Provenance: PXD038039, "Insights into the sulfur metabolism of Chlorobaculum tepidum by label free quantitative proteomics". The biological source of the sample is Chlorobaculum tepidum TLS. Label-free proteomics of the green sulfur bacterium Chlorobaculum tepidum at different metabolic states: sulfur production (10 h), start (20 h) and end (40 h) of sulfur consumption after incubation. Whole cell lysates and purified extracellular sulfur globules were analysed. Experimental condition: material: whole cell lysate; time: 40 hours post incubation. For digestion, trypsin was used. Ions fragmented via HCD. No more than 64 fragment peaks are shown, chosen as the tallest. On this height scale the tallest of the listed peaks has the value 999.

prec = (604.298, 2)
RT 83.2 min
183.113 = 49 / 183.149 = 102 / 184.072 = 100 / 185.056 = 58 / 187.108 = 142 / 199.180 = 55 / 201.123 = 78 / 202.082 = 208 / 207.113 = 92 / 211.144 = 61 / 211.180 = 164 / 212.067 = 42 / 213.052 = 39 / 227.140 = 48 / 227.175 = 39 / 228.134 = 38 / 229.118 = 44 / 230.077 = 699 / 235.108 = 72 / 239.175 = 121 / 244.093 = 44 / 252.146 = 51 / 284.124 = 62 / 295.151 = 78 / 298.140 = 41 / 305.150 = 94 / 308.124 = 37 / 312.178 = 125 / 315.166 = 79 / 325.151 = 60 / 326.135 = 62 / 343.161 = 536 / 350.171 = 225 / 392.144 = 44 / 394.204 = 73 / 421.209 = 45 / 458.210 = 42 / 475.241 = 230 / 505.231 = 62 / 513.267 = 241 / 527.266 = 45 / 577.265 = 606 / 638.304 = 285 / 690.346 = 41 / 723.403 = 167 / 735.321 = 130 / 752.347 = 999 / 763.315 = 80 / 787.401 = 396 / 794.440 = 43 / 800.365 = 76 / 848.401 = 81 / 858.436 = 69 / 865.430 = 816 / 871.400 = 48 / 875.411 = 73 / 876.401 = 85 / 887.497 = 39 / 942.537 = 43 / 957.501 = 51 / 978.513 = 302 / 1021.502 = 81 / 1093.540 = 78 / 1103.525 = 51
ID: NDLLNYYHR, probability 99%
Chemical formula: C54H78N16O16 | Calculated mass: 1206.5782 Da | Intensity explained: 56% | Cleavages seen: 7 of 8 | From protein: Bacteriochlorophyllide d C-20 methyltransferase (bchU, Q8KGE0) | Precursor neutral mass: 1206.581 Da | Cleavage: one end was not made by the enzyme
Labelled peaks:
183.113 = 49 [unknown] / 183.149 = 102 [unknown] / 184.072 = 100 [unknown] / 185.056 = 58 [unknown] / 187.108 = 142 [unknown] / 199.180 = 55 [int(LL-CO)] / 201.123 = 78 [int(DL-CO)] / 202.082 = 208 [a2] / 207.113 = 92 [unknown] / 211.144 = 61 [unknown] / 211.180 = 164 [unknown] / 212.067 = 42 [b2-H2O] / 213.052 = 39 [b2-NH3] / 227.140 = 48 [unknown] / 227.175 = 39 [int(LL)] / 228.134 = 38 [int(LN)] / 229.118 = 44 [int(DL)] / 230.077 = 699 [b2] / 235.108 = 72 [unknown] / 239.175 = 121 [unknown] / 244.093 = 44 [unknown] / 252.146 = 51 [unknown] / 284.124 = 62 [unknown] / 295.151 = 78 [y2-NH3] / 298.140 = 41 [unknown] / 305.150 = 94 [unknown] / 308.124 = 37 [unknown] / 312.178 = 125 [y2] / 315.166 = 79 [a3] / 325.151 = 60 [b3-H2O] / 326.135 = 62 [b3-NH3] / 343.161 = 536 [b3] / 350.171 = 225 [unknown] / 392.144 = 44 [unknown] / 394.204 = 73 [unknown] / 421.209 = 45 [unknown] / 458.210 = 42 [y3-NH3] / 475.241 = 230 [y3] / 505.231 = 62 [unknown] / 513.267 = 241 [unknown] / 527.266 = 45 [unknown] / 577.265 = 606 [unknown] / 638.304 = 285 [y4] / 690.346 = 41 [unknown] / 723.403 = 167 [unknown] / 735.321 = 130 [y5-NH3] / 752.347 = 999 [y5] / 763.315 = 80 [unknown] / 787.401 = 396 [unknown] / 794.440 = 43 [unknown] / 800.365 = 76 [unknown] / 848.401 = 81 [y6-NH3] / 858.436 = 69 [unknown] / 865.430 = 816 [y6] / 871.400 = 48 [unknown] / 875.411 = 73 [unknown] / 876.401 = 85 [unknown] / 887.497 = 39 [unknown] / 942.537 = 43 [unknown] / 957.501 = 51 [unknown] / 978.513 = 302 [y7] / 1021.502 = 81 [unknown] / 1093.540 = 78 [y8] / 1103.525 = 51 [unknown]